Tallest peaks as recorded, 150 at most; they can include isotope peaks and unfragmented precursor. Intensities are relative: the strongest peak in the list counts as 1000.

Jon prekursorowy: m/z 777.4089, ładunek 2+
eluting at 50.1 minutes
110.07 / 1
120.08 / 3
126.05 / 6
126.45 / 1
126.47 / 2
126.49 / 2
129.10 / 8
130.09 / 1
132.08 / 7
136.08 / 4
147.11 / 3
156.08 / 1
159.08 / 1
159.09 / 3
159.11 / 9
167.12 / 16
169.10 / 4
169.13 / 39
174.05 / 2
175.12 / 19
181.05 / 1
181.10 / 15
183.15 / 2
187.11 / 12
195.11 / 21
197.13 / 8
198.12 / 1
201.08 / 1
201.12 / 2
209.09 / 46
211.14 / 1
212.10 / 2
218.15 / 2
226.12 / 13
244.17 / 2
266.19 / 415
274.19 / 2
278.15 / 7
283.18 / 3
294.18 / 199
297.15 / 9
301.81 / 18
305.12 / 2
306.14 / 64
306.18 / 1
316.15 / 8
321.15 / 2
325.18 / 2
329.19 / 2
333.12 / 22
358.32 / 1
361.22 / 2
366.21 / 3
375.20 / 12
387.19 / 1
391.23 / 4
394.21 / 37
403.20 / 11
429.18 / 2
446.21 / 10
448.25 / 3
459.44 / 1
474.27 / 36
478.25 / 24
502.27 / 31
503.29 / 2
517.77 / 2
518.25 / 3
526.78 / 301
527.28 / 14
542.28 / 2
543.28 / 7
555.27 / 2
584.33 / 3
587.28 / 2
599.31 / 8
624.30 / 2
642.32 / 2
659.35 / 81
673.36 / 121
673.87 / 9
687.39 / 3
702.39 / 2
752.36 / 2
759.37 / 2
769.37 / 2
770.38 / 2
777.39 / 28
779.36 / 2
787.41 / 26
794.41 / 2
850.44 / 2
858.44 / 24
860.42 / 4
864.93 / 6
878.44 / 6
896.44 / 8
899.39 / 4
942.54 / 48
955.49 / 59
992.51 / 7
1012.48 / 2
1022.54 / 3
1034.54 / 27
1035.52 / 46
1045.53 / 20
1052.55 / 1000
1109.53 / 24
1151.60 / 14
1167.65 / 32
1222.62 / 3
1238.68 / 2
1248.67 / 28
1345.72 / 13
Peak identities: 175.12 (y1 +R), 274.19 (y2 +V), 361.22 (y3 +S), 448.25 (y4 +S), 659.35 (y6 +PN), 787.41 (y7 +Q), 394.21 (y7^2), 858.44 (y8 +A), 955.49 (y9 +P), 478.25 (y9^2), 1052.55 (y10 +P), 526.78 (y10^2), 1248.67 (y12 +PV), 1345.72 (y13 +P), 673.36 (y13^2), 209.09 (b2 +[Gln->pyro-Glu]-QP), 306.14 (b3 +P), 403.20 (b4 +P), 502.27 (b5 +V), 599.31 (b6 +P), 642.32 (y6-17), 770.38 (y7-17), 1034.54 (y10-18), 1035.52 (y10-17), 517.77 (y10-18^2), 878.44 (b9-17), 181.10 (a2), 278.15 (a3), 375.20 (a4), 474.27 (a5), 167.12 (int PP-28), 169.10 (int PA), 169.13 (int PV-28), 195.11 (int PP), 197.13 (int PV), 198.12 (int QP-28), 212.10 (int PN), 226.12 (int QP), 294.18 (int PPV), 297.15 (int PAQ), 391.23 (int PPPV), 527.28 (y10^2 M+1), 673.87 (y13^2 M+1)
Possible sequences:
  [Gln->pyro-Glu]-QPPPVPPAQPNSSVR [confident]
Precursor mass error: +2.2 ppm | Matched intensity: 75% | Protein: PX domain-containing protein (SMACR_04449, A0A8S8ZUJ2) | Protein's organism: Sordaria macrospora | Precursor neutral mass: 1552.803 Da
Probable co-eluting peptide: SVEAPQPSAALQSLR (2+, m/z 777.41): 187.11 (b2), 316.15 (b3), 942.54 (y9), 1167.65 (y11), 1238.68 (y12)

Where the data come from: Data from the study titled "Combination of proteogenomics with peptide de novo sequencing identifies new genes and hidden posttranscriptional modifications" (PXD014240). Organism of origin: Sordaria macrospora. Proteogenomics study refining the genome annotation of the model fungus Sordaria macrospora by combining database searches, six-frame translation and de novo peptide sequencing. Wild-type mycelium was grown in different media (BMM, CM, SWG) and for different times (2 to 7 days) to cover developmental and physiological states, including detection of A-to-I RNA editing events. Sample details: strain: R19027 (wild type); genotype: wild type; genome: PRJNA391581; material: mycelium; time: 7 days; medium: BMM liquid medium; method: trypsin digestion, pH 8. Protein cleavage by trypsin.